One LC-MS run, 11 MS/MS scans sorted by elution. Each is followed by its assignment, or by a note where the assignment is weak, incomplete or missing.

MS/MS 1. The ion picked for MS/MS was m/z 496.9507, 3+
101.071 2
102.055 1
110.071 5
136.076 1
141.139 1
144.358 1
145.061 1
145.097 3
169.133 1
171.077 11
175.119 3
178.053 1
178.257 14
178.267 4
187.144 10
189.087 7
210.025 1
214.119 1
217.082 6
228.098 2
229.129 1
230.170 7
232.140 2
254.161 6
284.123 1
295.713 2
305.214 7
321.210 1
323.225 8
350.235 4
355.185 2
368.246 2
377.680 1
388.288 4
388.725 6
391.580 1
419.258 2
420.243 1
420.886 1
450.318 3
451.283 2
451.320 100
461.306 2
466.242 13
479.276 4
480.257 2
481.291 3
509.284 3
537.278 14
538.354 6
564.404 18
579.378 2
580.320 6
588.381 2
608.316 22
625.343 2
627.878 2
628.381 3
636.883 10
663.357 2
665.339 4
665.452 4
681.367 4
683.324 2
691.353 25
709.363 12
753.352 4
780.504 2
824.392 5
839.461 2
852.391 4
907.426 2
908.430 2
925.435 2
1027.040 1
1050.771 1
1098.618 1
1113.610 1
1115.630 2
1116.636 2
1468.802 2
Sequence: TDPRPDAATIK(+304.21) (confidence 99%)
Formula: C58[13C]7H110N16[15N]2O21 | Error: +2.3 ppm | Cleavages seen: 5 of 10 | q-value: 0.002 | Order taken from the database: T1-D2, P3-A7
Ions assigned: y1 = 451.320, y2 = 564.404, y3 = 665.452, y9(2+) = 636.883, b2 = 217.082, b7 = 753.352, b8 = 824.392, b9 = 925.435, y9-18(2+) = 627.878, b9-18 = 907.426, a2 = 189.087, internal-PDA = 284.123, internal-DPRP = 466.242, internal-PRPDA = 537.278, internal-PRPDAA = 608.316, tag ion = 305.214, b9-18 13C = 908.430

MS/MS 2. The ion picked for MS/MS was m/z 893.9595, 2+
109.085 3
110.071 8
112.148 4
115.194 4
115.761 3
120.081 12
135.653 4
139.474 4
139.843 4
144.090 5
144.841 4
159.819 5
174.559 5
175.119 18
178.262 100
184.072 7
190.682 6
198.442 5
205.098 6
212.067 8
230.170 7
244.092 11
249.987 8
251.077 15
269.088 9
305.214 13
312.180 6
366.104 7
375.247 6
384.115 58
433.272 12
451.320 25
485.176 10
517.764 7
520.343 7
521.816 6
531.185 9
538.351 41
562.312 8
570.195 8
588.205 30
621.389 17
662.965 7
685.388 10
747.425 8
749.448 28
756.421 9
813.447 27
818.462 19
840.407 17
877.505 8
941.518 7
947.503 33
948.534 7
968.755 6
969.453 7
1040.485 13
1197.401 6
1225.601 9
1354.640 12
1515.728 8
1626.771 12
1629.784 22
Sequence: (+304.21)-QEYDEAGPS(-18.01)IVHR (confidence 80%)
Ions assigned: y1 = 175.119, y2 = 312.180, y7 = 747.425, y8 = 818.462, y9 = 947.503, y11 = 1225.601, y12 = 1354.640, b1 = 433.272, b2 = 562.312, b4 = 840.407, b5 = 969.453, b6 = 1040.485, immonium H = 110.071, tag ion = 305.214

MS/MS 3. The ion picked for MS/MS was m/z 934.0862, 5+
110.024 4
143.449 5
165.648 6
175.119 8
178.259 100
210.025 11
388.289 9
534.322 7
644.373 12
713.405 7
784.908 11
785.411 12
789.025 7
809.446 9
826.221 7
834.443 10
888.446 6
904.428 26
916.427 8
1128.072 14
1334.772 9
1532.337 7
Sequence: (+304.21)-QK(+304.21)SDAEEDGVTGSQDEEDSK(+304.21)PK(+304.21)AEEDEILNR isolated at M+1 (confidence 60%)
Ions assigned: y1 = 175.119, y5 = 644.373, y7 = 888.446, y11(2+) = 809.446, b4(2+) = 534.322, b9(2+) = 784.908, b10(2+) = 834.443, b9(2+) 13C = 785.411

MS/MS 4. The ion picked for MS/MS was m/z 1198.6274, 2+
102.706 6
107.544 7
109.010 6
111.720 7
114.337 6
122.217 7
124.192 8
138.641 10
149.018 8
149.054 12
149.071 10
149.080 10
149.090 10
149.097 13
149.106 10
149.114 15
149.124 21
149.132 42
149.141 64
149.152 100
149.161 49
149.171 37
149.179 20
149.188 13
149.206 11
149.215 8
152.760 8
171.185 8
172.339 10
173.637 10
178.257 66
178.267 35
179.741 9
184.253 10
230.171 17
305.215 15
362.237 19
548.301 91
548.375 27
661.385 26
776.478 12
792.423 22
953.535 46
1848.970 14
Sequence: (+304.21)-GADIMYTGTLDC(+57.02)WRK(+304.21) isolated at M+1 (confidence 90%)
Formula: C93[13C]14H169N23[15N]4O30S2 | Cleavages seen: 5 of 14 | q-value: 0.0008 | Order taken from the database: A2-D3, Y6-D11, C12-K15
Ions assigned: y4 = 953.535, b1 = 362.237, b3 = 548.301, b4 = 661.385, b5 = 792.423, y3-17 = 776.478, tag ion = 305.215

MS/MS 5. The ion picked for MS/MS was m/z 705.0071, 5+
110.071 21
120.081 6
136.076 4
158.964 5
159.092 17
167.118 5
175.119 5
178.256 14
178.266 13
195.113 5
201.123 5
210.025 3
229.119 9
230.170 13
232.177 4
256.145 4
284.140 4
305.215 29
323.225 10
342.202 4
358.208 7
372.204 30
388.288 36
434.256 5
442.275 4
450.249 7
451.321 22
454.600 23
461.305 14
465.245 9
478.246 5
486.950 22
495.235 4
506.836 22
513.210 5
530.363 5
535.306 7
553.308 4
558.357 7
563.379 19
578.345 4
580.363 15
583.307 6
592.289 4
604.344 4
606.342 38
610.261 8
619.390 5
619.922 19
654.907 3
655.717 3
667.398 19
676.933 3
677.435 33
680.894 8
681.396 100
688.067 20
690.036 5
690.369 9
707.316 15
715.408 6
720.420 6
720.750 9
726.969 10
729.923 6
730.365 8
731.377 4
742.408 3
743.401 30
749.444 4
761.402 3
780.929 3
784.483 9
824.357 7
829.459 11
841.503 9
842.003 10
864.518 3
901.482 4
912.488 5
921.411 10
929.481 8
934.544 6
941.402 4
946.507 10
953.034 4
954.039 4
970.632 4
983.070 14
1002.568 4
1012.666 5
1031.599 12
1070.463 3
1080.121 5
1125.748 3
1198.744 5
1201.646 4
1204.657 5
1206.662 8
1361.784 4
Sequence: (+304.21)-ETAHWK(+304.21)PPPWNDVDILK(+304.21)EK(+304.21) isolated at M+1 (confidence 99%)
Formula: C139[13C]28H259N31[15N]8O42 | Cleavages seen: 18 of 18 | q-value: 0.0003 | Order taken from the database: none
Ions assigned: y1 = 451.321, y2 = 580.363, y3 = 1012.666, y3(2+) = 506.836, y4 = 1125.748, y4(2+) = 563.379, y5(2+) = 619.922, y6(2+) = 677.435, y7(2+) = 726.969, y8(2+) = 784.483, y9(2+) = 841.503, y10(2+) = 934.544, y11(2+) = 983.070, y11(3+) = 655.717, y12(2+) = 1031.599, y12(3+) = 688.067, y13(2+) = 1080.121, y13(3+) = 720.420, y14(3+) = 864.518, b1 = 434.256, b2 = 535.306, b3 = 606.342, b4 = 743.401, b4(2+) = 372.204, b5 = 929.481, b5(2+) = 465.245, b6 = 1361.784, b6(2+) = 681.396, b6(3+) = 454.600, b7(2+) = 729.923, b7(3+) = 486.950, b12(3+) = 690.036, b14(3+) = 761.402, a3 = 578.345, a4 = 715.408, a5 = 901.482, internal-PP-28 = 167.118, internal-PP = 195.113, internal-DI-28 = 201.123, internal-DI = 229.119, internal-PW-28 = 256.145, internal-PW = 284.140, internal-DIL = 342.202, internal-PPPW = 478.246, internal-PPWN = 495.235, internal-PWND = 513.210, internal-K(+304.21)P = 530.363, internal-PPPWN = 592.289, internal-PPWND = 610.261, internal-WK(+304.21) = 619.390, internal-PPPWND = 707.316, immonium H = 110.071, immonium W = 159.092, tag ion = 305.215, b12(3+) 13C = 690.369, y13(3+) 13C = 720.750, y9(2+) 13C = 842.003

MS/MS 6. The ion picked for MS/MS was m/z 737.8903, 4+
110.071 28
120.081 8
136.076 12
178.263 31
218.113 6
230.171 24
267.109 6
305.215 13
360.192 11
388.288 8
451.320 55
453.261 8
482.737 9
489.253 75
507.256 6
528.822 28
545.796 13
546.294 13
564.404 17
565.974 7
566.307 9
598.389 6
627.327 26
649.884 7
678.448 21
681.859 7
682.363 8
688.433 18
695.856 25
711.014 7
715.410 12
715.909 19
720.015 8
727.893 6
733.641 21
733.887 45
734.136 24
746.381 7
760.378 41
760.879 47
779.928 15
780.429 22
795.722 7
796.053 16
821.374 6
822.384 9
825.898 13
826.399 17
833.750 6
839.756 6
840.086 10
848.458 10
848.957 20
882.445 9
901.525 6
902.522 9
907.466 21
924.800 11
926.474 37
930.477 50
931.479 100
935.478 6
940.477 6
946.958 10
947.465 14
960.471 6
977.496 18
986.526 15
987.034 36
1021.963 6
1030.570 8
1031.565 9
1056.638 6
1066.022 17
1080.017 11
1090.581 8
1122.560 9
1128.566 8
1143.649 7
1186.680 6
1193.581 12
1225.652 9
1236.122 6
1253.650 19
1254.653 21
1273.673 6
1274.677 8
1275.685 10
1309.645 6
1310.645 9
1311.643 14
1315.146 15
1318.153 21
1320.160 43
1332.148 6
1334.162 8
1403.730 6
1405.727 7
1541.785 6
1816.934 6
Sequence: none found

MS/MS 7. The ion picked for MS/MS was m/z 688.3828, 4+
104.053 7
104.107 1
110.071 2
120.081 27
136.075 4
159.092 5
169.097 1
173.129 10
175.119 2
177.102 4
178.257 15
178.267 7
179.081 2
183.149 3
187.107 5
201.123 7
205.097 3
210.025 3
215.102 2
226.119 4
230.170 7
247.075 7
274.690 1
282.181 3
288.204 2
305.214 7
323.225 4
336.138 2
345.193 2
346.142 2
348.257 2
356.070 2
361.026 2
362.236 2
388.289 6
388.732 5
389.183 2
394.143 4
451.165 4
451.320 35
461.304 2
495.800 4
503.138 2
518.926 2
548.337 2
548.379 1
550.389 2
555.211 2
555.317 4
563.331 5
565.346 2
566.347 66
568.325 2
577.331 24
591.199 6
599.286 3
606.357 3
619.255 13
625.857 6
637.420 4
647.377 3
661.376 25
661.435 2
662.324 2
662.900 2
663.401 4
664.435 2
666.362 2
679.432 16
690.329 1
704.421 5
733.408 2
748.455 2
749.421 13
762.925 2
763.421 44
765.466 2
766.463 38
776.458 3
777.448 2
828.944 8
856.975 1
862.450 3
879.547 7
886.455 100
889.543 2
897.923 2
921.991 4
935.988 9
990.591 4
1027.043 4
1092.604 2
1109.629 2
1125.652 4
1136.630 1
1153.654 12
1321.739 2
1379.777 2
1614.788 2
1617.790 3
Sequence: (+304.21)-VRTDITYPAGFMDVISIDK(+304.21) isolated at M+1 (confidence 99%)
Formula: C112[13C]14H203N25[15N]4O36S | Cleavages seen: 15 of 18 | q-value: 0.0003 | Order taken from the database: V1-T3, G10-F11
Ions assigned: y1 = 451.320, y2 = 566.347, y3 = 679.432, y4 = 766.463, y5 = 879.547, b3 = 661.435, b4 = 776.458, b4(2+) = 388.732, b5 = 889.543, b6 = 990.591, b6(2+) = 495.800, b7 = 1153.654, b7(2+) = 577.331, b8(2+) = 625.857, b9 = 1321.739, b9(2+) = 661.376, b11(2+) = 763.421, b12(2+) = 828.944, b13(2+) = 886.455, b14(2+) = 935.988, y2-18 = 548.337, y4-18 = 748.455, y14-18(2+) = 921.991, b7-17 = 1136.630, b7-18(2+) = 568.325, b16-18(2+) = 1027.043, a7 = 1125.652, internal-PA = 169.097, internal-IS-28 = 173.129, internal-GF-28 = 177.102, internal-DV-28 = 187.107, internal-IS = 201.123, internal-GF = 205.097, internal-DV = 215.102, internal-PAG = 226.119, internal-MD = 247.075, internal-GFM = 336.138, internal-MDV = 346.142, internal-YPAG = 389.183, internal-FMD = 394.143, internal-GFMD = 451.165, internal-PAGFMD = 619.255, immonium M = 104.053, immonium F = 120.081, immonium Y = 136.075, tag ion = 305.214

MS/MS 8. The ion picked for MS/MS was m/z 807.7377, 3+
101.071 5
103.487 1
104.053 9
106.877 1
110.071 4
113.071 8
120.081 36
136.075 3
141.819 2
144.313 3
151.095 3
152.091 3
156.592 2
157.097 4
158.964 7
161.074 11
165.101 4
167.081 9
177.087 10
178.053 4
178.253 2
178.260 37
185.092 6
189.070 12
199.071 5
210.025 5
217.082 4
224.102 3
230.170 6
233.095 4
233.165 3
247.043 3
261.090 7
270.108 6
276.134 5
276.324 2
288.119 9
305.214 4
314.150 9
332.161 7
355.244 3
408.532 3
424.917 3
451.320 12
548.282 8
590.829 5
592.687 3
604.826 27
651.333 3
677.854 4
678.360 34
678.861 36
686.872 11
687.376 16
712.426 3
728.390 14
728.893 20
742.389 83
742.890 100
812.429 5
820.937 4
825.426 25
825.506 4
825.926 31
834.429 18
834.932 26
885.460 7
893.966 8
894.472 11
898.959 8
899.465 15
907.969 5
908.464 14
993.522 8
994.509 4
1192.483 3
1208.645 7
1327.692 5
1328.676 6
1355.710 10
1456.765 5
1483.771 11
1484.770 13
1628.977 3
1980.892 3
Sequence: (+304.21)-FRC(+57.02)PETLFQPSFIGMESA (confidence 90%)
Formula: C103[13C]7H166N24[15N]2O31S2 | Error: +3.4 ppm | Cleavages seen: 8 of 17 | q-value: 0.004 | Order taken from the database: F1-E5, P10-S11, I13-E16, S17-A18
Ions assigned: y2 = 177.087, b5 = 994.509, b6(2+) = 548.282, b7 = 1208.645, b7(2+) = 604.826, b8 = 1355.710, b8(2+) = 678.360, b9 = 1483.771, b9(2+) = 742.389, b11(2+) = 834.429, b12(2+) = 907.969, y3-18 = 288.119, b11-18(2+) = 825.426, b11-17(2+) = 825.926, b12-18(2+) = 898.959, internal-PSF-18 = 314.150, internal-PSF = 332.161, immonium Q = 101.071, immonium M = 104.053, immonium F = 120.081, tag ion = 305.214, b8(2+) 13C = 678.861, b9(2+) 13C = 742.890, b11(2+) 13C = 834.932, b12-18(2+) 13C = 899.465, b9 13C = 1484.770

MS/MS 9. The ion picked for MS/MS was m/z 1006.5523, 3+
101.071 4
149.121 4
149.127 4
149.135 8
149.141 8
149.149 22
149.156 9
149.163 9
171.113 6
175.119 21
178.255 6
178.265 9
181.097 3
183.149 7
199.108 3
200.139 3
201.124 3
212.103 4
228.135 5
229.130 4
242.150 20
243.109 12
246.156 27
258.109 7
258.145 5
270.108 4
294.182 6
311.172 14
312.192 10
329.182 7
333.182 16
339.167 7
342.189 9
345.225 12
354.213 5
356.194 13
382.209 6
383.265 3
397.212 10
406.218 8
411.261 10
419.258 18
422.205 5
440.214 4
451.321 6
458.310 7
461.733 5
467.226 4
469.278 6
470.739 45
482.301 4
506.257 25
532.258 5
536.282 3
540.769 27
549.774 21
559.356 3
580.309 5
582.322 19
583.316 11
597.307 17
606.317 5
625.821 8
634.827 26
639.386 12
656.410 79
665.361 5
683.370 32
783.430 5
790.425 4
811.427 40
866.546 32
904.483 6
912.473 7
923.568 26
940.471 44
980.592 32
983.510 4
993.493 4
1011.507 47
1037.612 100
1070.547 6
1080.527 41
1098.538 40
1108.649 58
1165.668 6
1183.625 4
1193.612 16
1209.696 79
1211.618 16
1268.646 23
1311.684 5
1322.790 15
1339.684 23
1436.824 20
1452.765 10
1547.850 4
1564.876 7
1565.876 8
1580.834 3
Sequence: (+304.21)-NYTQEASLGALQNLTAGGGPIPTLVAR isolated at M+1 (confidence 99%)
Formula: C126[13C]7H219N35[15N]2O42 | Cleavages seen: 25 of 26 | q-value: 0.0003 | Order taken from the database: P20-I21
Ions assigned: y1 = 175.119, y2 = 246.156, y3 = 345.225, y4 = 458.310, y5 = 559.356, y6 = 656.410, y8 = 866.546, y9 = 923.568, y10 = 980.592, y11 = 1037.612, y12 = 1108.649, y13 = 1209.696, y14 = 1322.790, y15 = 1436.824, y16 = 1564.876, b1 = 419.258, b2 = 582.322, b3 = 683.370, b4 = 811.427, b5 = 940.471, b6 = 1011.507, b7 = 1098.538, b8 = 1211.618, b9 = 1268.646, b10 = 1339.684, b11 = 1452.765, b12 = 1580.834, y2-17 = 229.130, y6-17 = 639.386, y16-17 = 1547.850, b3-18 = 665.361, b6-18 = 993.493, b7-18 = 1080.527, b8-18 = 1193.612, a4 = 783.430, a5 = 912.473, a6 = 983.510, a7 = 1070.547, a8 = 1183.625, a10 = 1311.684, internal-LG = 171.113, internal-PT-18 = 181.097, internal-PT = 199.108, internal-NL-28 = 200.139, internal-SL = 201.124, internal-GGP = 212.103, internal-NL = 228.135, internal-LQ = 242.150, internal-QN = 243.109, internal-QE = 258.109, internal-SLG = 258.145, internal-IPT-18 = 294.182, internal-NLT-18 = 311.172, internal-IPT = 312.192, internal-NLT = 329.182, internal-LQN = 356.194, internal-PTLV = 411.261, internal-LQNL = 469.278, internal-PTLVA = 482.301, immonium Q = 101.071, y16 13C = 1565.876

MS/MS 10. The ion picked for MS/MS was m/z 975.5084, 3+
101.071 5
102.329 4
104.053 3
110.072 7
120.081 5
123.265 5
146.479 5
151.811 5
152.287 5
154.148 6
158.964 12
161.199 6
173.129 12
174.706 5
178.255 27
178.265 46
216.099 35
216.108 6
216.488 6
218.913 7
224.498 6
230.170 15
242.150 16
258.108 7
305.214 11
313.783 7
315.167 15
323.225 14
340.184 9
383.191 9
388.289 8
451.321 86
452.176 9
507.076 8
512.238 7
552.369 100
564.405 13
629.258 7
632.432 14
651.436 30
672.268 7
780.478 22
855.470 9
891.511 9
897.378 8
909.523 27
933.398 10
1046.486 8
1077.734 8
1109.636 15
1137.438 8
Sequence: SQVMDEATALQLQEGLTSIEEVTK(+304.21) (confidence 90%)
Formula: C118[13C]7H211N29[15N]2O46S | Error: +0.4 ppm | Cleavages seen: 10 of 23 | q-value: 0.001 | Order taken from the database: S1-Q2, M4-A9, Q11-T17, S18-I19
Ions assigned: y1 = 451.321, y2 = 552.369, y3 = 651.436, y4 = 780.478, y5 = 909.523, y7 = 1109.636, b2 = 216.099, b3 = 315.167, b9 = 933.398, b10 = 1046.486, y5-18 = 891.511, b6-18 = 672.268, internal-LQ = 242.150, internal-QE = 258.108, immonium Q = 101.071, immonium M = 104.053, tag ion = 305.214

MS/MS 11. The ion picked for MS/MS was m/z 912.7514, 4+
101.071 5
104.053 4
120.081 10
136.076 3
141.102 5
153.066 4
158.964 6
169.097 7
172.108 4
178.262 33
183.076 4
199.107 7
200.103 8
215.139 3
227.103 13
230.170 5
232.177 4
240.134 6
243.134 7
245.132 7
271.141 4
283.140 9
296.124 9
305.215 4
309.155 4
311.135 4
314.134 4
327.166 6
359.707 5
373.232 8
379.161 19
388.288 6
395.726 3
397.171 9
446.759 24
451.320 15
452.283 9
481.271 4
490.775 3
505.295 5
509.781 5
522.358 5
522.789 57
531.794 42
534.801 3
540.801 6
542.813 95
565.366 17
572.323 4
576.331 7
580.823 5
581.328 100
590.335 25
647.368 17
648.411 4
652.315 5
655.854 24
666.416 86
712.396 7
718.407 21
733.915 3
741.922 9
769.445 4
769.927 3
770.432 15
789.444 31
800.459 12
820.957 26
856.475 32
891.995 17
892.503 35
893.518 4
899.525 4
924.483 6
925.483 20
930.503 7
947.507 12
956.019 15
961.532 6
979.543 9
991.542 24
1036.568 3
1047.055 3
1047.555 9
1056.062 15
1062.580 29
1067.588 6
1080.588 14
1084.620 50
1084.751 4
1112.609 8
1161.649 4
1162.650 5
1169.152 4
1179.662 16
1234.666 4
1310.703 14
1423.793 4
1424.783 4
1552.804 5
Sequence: (+304.21)-FITPESTVMLLEAQAATGGIIDPHRNEK(+304.21) isolated at M+1 (confidence 99%)
Formula: C149[13C]14H266N38[15N]4O49S | Cleavages seen: 19 of 27 | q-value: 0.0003 | Order taken from the database: P4-E5, G19-D22, P23-E27
Ions assigned: y1 = 451.320, y6 = 1084.620, y6(2+) = 542.813, y10(2+) = 741.922, y11(2+) = 770.432, y12(2+) = 820.957, y13(2+) = 856.475, y14(2+) = 891.995, y15(2+) = 956.019, y16(2+) = 991.542, y17(2+) = 1056.062, y18(2+) = 1112.609, y19(2+) = 1169.152, y20(2+) = 1234.666, b1 = 452.283, b2 = 565.366, b3 = 666.416, b5 = 892.503, b6 = 979.543, b7 = 1080.588, b8 = 1179.662, b9 = 1310.703, b10 = 1423.793, y6-17 = 1067.588, y15-17(2+) = 947.507, y17-18(2+) = 1047.055, y17-17(2+) = 1047.555, b6-18 = 961.532, b7-18 = 1062.580, b8-18 = 1161.649, internal-AQ-28 = 172.108, internal-TP = 199.107, internal-AQ = 200.103, internal-IT = 215.139, internal-PE = 227.103, internal-LE = 243.134, internal-ML = 245.132, internal-AQA = 271.141, internal-PES-18 = 296.124, internal-PES = 314.134, immonium Q = 101.071, immonium M = 104.053, immonium F = 120.081, tag ion = 305.215, b8-18 13C = 1162.650

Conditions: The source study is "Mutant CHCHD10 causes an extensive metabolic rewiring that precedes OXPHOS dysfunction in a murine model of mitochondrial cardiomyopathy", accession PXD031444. The sample under study is from Mus musculus. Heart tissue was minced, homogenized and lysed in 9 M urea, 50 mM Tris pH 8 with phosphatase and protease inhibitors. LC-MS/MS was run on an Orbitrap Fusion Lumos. Sample details: material: heart. Proteins were proteolysed with trypsin. Mass spectrometer: Orbitrap Fusion Lumos. Fragmentation method: HCD.